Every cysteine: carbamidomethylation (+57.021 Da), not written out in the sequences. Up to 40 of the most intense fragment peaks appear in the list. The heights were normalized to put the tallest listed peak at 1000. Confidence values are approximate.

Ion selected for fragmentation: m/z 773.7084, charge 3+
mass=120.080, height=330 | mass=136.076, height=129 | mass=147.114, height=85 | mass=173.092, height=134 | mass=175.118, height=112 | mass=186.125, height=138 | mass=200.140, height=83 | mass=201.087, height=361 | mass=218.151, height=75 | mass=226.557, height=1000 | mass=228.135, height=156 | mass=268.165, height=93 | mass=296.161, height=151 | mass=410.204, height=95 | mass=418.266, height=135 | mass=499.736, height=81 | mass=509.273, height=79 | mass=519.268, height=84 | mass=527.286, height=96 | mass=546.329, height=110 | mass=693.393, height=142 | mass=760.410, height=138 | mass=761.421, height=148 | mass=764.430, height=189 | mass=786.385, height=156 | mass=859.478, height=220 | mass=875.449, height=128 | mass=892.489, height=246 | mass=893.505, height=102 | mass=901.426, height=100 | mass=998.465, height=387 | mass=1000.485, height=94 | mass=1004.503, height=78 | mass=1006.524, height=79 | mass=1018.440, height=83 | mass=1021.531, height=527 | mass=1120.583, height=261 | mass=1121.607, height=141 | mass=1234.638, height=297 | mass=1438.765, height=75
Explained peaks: {"998.465": "y8", "120.080": "imm. F", "1234.638": "b10", "1120.583": "b9", "859.478": "b7", "786.385": "y6", "760.410": "b6", "136.076": "imm. Y", "175.118": "y1", "519.268": "b4", "499.736": "y8++"}
Potential peptides: {"RSQFLQVFNNSPDETAFYR": "highly likely"}
Modifications: none; Formula: C104H151N29O32; Mass error: -2.0 ppm; Explained intensity: 31%; Bond coverage: 8 of 18; Measured neutral mass: 2318.103 Da
Probably co-isolated: EAINVEQAFQTVAK (2+), giving y1 147.114, b2 201.087, y2 218.151, y4 418.266, b5 527.286, y5 546.329, y6 693.393, y7 764.430, y8 892.489, y9 1021.531

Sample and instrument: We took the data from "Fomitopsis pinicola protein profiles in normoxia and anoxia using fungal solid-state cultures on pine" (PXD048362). Material from Fomitopsis pinicola was analysed. Protease: trypsin. Note that the instrument was Orbitrap Exploris 480.